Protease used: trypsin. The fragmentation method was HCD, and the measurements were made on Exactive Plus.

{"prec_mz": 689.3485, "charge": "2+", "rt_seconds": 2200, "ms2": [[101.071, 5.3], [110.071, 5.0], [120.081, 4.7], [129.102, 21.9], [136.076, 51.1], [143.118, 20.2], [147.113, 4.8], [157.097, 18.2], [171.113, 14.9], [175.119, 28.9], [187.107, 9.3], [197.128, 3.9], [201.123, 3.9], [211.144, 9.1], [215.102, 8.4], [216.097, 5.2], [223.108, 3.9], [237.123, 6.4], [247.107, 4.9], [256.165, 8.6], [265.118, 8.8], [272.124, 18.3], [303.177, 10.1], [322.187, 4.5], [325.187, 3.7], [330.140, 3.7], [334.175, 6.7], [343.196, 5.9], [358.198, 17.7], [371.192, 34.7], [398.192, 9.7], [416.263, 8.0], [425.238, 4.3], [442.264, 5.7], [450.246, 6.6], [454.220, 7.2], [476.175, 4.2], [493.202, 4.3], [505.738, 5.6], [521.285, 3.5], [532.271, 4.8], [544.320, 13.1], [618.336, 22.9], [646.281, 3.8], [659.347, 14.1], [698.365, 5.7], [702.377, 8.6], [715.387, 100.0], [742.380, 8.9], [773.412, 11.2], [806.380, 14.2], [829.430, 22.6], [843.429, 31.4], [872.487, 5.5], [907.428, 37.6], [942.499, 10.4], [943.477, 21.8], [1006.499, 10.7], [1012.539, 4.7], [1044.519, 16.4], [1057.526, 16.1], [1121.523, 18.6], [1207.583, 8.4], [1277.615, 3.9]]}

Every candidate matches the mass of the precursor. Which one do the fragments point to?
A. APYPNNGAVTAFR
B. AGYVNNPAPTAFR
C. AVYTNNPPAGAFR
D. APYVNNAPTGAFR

C, that is, AVYTNNPPAGAFR.

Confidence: 0.99
Marked peaks: y_1 at 175.119, y_2 at 322.187, y_4 at 450.246, y_5 at 521.285, y_6 at 618.336, y_7 at 715.387, y_7^2 at 358.198, y_8 at 829.430, y_9 at 943.477, y_10 at 1044.519, y_11 at 1207.583, b_2 at 171.113, b_3 at 334.175, y_7-NH3 at 698.365, b_6-NH3 at 646.281, a_2 at 143.118, int(TN) at 216.097, int(YT-CO) at 237.123, int(YT-H2O) at 247.107, int(YT) at 265.118, int(TNN) at 330.140, int(YTNN) at 493.202, F immonium at 120.081, Y immonium at 136.076